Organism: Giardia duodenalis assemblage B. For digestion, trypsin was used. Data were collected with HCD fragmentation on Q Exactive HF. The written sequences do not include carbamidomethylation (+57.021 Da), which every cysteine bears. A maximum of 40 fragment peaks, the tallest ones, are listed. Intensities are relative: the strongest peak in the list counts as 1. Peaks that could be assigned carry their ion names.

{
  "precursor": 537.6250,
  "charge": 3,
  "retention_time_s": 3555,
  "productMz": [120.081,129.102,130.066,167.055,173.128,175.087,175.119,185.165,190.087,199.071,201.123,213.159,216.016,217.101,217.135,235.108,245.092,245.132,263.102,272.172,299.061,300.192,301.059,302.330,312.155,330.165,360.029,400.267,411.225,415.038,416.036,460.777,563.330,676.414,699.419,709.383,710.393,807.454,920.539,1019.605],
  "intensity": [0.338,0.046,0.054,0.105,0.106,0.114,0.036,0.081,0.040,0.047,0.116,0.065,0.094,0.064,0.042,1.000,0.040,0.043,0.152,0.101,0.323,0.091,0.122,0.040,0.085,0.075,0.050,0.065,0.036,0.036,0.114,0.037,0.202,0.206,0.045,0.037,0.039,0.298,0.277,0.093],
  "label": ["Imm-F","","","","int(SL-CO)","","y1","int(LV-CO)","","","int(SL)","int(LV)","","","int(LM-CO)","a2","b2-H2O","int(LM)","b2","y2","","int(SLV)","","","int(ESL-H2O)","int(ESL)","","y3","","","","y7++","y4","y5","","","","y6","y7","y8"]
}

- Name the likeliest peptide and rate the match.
  DFESLVLMLYKPR (confidence 0.99)

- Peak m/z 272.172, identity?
  Ion: y2. m/z: 272.172. Corresponds to the last 2 residues (PR), charge 1+.

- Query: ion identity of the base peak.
  The m/z 235.108 peak is a2, meaning the first 2 residues (DF), charge 1+, minus CO.